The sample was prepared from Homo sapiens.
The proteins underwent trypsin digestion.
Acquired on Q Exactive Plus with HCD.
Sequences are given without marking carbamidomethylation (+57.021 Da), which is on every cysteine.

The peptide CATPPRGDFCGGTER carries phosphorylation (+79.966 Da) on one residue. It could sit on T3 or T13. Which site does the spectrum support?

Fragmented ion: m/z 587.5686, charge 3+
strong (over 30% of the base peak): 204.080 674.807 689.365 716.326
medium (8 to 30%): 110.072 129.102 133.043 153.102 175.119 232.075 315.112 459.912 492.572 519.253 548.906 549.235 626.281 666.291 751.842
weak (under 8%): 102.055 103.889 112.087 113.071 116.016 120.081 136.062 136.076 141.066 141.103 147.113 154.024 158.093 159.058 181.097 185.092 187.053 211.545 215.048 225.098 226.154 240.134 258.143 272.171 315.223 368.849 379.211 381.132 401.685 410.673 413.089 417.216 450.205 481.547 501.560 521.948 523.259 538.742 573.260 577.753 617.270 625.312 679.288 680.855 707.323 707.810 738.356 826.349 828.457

Take y5+ at 519.253, y11++ at 626.281 and y12++ at 674.807: this evidence fits T3 and not T13. The answer is T3, corresponding to CAT(ph)PPRGDFCGGTER.

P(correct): 0.99
Marked peaks: 175.119 y1+ | 519.253 y5+ | 679.288 y6+ | 826.349 y7+ | 577.753 y10++ | 626.281 y11++ | 674.807 y12++ | 450.205 y12+++ | 232.075 b2+ | 413.089 b3+ | 158.093 y1-NH3+ | 617.270 y11-H2O++ | 666.291 y12-NH3++ | 716.326 y13-H3PO4++ | 751.842 y14-H3PO4++ | 315.112 b3-H3PO4+ | 133.043 a1+ | 204.080 a2+ | 523.259 internal PPRGD | 102.055 immonium E | 112.087 immonium R-NH3 | 120.081 immonium F